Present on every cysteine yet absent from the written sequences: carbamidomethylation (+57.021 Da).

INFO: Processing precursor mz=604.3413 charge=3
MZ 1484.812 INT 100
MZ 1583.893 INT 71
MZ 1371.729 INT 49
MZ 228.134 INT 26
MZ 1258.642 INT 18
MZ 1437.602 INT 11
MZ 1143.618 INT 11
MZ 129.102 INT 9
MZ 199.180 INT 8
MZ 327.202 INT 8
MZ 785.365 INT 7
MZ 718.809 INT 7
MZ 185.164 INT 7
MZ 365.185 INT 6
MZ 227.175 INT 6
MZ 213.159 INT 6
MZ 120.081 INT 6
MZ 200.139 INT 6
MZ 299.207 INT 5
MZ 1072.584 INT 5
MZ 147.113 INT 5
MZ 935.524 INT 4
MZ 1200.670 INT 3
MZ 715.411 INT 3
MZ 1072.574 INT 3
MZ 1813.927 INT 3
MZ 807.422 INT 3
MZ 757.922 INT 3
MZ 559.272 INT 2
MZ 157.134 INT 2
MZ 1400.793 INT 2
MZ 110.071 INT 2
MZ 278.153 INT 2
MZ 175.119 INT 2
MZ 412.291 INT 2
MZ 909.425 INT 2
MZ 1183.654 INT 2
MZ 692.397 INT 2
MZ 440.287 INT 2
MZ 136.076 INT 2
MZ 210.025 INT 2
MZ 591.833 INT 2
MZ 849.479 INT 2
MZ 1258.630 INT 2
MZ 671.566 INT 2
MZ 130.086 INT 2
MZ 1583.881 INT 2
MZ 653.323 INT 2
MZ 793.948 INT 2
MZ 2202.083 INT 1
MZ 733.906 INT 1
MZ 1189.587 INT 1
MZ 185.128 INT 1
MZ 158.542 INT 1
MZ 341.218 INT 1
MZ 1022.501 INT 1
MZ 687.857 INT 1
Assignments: 1484.812 [y13+] | 1371.729 [y12+] | 228.134 [b3+] | 1258.642 [y11+] | 1143.618 [y10+] | 129.102 [y1-H2O+] | 199.180 [LI-CO internal] | 327.202 [b4+] | 185.164 [IV-CO internal] | 365.185 [y3+] | 227.175 [LI internal] | 213.159 [IV internal] | 200.139 [a3+] | 299.207 [a4+] | 1072.584 [y9+] | 147.113 [y1+] | 935.524 [y8+] | 715.411 [b14-NH3++] | 807.422 [y7+] | 110.071 [imm(H)] | 278.153 [y2+] | 412.291 [a5+] | 692.397 [y6+] | 440.287 [b5+] | 130.086 [y1-NH3+] | 1583.881 [y14+] | 733.906 [y13-H2O++]
Suggested sequence: GGIVLIDAHKDTLISMK
Match confidence: 0.99
Calculated monoisotopic mass: 1810.0023 Da
Precursor error: -0.1 ppm
Explained intensity: 67%
Species: Homo sapiens
Measured neutral mass: 1810.002 Da

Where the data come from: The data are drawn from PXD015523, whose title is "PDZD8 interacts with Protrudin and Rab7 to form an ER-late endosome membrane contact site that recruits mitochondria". The specimen is from Homo sapiens. Conditions of this sample: strain: HCT116; material: cells; treatment: DSP crosslinking; extract: immunoprecipitation, on-bead tryptic digest. Protease used: trypsin. The mass spectrometer used for acquisition was Q Exactive Plus. Fragments with a clear isotope pattern were recalculated as singly charged ions.